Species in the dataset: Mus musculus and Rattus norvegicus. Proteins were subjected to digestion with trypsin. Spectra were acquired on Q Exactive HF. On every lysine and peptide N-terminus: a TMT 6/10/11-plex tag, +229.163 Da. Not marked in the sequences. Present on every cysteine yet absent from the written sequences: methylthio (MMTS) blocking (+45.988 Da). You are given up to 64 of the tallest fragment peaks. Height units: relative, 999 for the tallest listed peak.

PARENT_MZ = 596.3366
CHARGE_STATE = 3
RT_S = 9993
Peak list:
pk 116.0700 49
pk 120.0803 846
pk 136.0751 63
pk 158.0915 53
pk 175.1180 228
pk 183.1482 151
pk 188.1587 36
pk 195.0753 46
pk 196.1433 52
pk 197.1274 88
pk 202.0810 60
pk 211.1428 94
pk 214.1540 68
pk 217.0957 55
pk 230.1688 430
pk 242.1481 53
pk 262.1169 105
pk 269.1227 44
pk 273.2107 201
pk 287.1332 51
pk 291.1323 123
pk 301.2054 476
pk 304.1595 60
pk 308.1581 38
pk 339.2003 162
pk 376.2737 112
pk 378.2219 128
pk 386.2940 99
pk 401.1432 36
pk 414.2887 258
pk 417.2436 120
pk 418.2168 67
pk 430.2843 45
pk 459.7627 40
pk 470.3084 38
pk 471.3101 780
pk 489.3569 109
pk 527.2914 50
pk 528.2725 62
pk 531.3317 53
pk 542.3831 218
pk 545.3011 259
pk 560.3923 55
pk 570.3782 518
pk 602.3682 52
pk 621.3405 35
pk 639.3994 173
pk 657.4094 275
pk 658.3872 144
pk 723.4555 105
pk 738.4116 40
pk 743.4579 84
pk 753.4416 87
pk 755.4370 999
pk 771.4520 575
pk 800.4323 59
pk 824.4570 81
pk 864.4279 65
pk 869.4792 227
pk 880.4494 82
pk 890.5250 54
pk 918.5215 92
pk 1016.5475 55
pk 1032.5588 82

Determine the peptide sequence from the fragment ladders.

In neutral form, the 3+ precursor at m/z 596.3366 has a mass of 1785.988 Da.

y series, C-terminal end first, starting from the mass of water plus a proton (19.018):
y1 175.1180: +156.1002 = R
y2 304.1595: +129.0415 = E
y3 417.2436: +113.0841 = L/I
y4 545.3011: +128.0575 = Q
y5 658.3872: +113.0861 = L/I
y6 755.4370: +97.0498 = P
y7 869.4792: +114.0422 = N
y8 1016.5475: +147.0683 = F
Subtracting the last y ion from MH+: 770.45 = unidentified residues

b ladder from the N-terminus, baseline proton = 1.007:
b1 301.2054: +300.1981 = A with the terminal +229.16
b2 414.2887: +113.0833 = L/I
b3 471.3101: +57.0214 = G
b4 570.3782: +99.0681 = V
b5 657.4094: +87.0312 = S
b6 771.4520: +114.0426 = N
b7 918.5215: +147.0695 = F
b8 1032.5588: +114.0373 = N

The match is the peptide AIGVSNFNPLQIER. Its calculated mass is 1785.994 Da. The masses do not tell L from I, so that choice is not read from the ladders.

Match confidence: 0.99
Assignments: y1 (175.1180); y2 (304.1595); y3 (417.2436); y4 (545.3011); y5 (658.3872); y6 (755.4370); y6++ (378.2219); y7 (869.4792); y8 (1016.5475); b1 (301.2054); b2 (414.2887); b3 (471.3101); b4 (570.3782); b5 (657.4094); b6 (771.4520); b7 (918.5215); b8 (1032.5588); y1-NH3 (158.0915); y2-NH3 (287.1332); y4-H2O (527.2914); y4-NH3 (528.2725); y6-NH3 (738.4116); b5-H2O (639.3994); b6-H2O (753.4416); a1 (273.2107); a2 (386.2940); a4 (542.3831); a6 (743.4579); a7 (890.5250); int. PL-CO (183.1482); int. SN (202.0810); int. PL (211.1428); int. LQ-CO (214.1540); int. LQ (242.1481); int. NF (262.1169); int. PLQ (339.2003); imm. F (120.0803); tag ion (230.1688)
Looks chimeric with: TVTAM[Oxidation]DVVYALK, charge 3, m/z 595.68; its peaks: y1 (376.2737); b2 (430.2843); y2 (489.3569); b3 (531.3317); y3 (560.3923); b4 (602.3682); y4 (723.4555); b6 (864.4279)